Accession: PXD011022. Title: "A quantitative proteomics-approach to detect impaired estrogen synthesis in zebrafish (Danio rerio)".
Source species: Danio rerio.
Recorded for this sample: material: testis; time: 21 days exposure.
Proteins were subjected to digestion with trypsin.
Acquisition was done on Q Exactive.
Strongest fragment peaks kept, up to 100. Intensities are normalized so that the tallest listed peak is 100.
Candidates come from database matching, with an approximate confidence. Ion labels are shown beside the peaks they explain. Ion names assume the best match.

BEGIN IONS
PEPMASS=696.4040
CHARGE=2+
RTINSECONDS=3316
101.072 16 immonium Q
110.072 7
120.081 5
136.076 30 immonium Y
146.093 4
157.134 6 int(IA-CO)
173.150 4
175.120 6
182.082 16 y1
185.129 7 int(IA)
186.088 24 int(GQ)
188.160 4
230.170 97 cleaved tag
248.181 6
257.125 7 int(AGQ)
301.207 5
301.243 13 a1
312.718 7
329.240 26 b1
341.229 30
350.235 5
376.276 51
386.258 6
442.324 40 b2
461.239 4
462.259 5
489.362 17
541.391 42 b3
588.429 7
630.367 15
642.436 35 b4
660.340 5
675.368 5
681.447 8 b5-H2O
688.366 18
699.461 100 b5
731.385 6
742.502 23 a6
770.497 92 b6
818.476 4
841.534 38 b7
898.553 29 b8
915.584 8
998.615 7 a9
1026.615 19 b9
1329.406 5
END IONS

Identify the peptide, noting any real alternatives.
(tmt)-VLVTGAAGQIAY (99%)

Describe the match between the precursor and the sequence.
Calculated m/z 696.4084 implies an error of -6.4 ppm.

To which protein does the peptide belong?
Malate dehydrogenase (mdh1ab, A0AB13A3G5), residues 7 to 18; number of other genes with the same peptide: 1.

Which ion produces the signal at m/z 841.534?
The annotation at m/z 841.534 is b7, which stands for the first 7 residues (VLVTGAA), charge 1+.

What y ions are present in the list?
y1.